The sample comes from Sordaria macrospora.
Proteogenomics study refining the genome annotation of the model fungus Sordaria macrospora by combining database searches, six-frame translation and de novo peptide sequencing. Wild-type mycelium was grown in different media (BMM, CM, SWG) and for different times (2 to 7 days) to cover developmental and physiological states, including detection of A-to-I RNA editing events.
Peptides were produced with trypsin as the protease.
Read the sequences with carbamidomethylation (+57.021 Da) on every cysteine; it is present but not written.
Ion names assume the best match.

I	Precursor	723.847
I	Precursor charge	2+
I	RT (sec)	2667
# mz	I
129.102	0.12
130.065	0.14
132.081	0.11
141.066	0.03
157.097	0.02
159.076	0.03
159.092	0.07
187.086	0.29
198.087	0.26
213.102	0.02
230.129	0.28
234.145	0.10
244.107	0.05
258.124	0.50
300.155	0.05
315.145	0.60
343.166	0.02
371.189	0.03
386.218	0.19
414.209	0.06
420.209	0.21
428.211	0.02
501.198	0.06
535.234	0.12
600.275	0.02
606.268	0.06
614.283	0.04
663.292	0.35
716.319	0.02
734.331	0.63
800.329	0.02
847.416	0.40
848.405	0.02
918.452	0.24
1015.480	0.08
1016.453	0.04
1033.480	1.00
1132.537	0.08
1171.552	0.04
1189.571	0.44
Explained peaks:
234.145  y2
420.209  y4
535.234  y5
606.268  y6
663.292  y7
734.331  y8
847.416  y9
918.452  y10
1033.480  y11
1132.537  y12
1189.571  y13
258.124  b2
315.145  b3
414.209  b4
600.275  b6
129.102  y1-H2O
716.319  y8-H2O
1016.453  y11-NH3
1171.552  y13-H2O
230.129  a2
386.218  a4
157.097  internal GV
244.107  internal WG
300.155  internal N(+0.98)AI
371.189  internal N(+0.98)AIA
159.092  immonium W
Sequence: AWGVN(+0.98)AIAGADGESK (confidence 99%)
Molecular formula: C62H95N17O23
Calculated mass: 1445.6787 Da
Share of listed intensity explained: 83%
Cleavages seen: 11 of 14
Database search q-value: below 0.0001
Source protein: Amidase domain-containing protein (SMACR_07005, A0A8S8ZT19)
Residues: 543-557
Measured neutral mass: 1445.679 Da
Stretches of unproven order: A1-W2, G12-E13, S14-K15